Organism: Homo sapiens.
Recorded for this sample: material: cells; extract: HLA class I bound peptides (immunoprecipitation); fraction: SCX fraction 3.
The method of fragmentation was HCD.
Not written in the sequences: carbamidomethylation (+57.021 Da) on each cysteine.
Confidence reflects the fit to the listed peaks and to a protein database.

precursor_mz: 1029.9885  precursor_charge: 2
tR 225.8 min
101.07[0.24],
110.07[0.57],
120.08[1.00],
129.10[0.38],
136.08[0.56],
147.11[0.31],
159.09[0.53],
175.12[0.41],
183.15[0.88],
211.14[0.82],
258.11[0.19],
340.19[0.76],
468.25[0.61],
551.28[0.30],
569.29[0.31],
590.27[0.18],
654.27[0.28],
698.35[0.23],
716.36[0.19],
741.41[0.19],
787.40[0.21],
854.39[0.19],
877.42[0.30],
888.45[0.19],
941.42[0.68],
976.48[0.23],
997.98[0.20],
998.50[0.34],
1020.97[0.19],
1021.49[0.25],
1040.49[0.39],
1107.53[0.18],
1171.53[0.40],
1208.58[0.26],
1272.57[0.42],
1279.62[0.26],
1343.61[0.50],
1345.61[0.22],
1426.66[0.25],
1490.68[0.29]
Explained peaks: y1 +R (175.12) | y6 (654.27) | y8 +SL (854.39) | y9 +S (941.42) | y10 +V (1040.49) | y11 +M (1171.53) | y12 +T (1272.57) | y13 +A (1343.61) | y14 +F (1490.68) | b2 +PL (211.14) | b3 +E (340.19) | b4 +Q (468.25) | b5 +T (569.29) | b6 +F (716.36) | b7 +A (787.40) | b8 +T (888.45) | y6-CH4SO (590.27) | y9-CH4SO (877.42) | y11-CH4SO (1107.53) | y12-CH4SO (1208.58) | y13-CH4SO (1279.62) | b5-H2O (551.28) | b6-H2O (698.35) | a2 (183.15) | prec-CH4SO 2+ (997.98) | internal EQ (258.11) | immonium Q (101.07) | immonium F (120.08)
Suggested sequence: PLEQTFATMVSSLGSGM[Oxidation]MR
Est. probability: 55%
Close rivals: PLEQTFATMVSSLGSGMM[Oxidation]R - 45%
Same sequence; the site is what is uncertain.
From protein: Phosphatidylinositol-3-phosphatase SAC1 (SACM1L, Q9NTJ5)
Species: Homo sapiens
Neutral mass: 2057.962 Da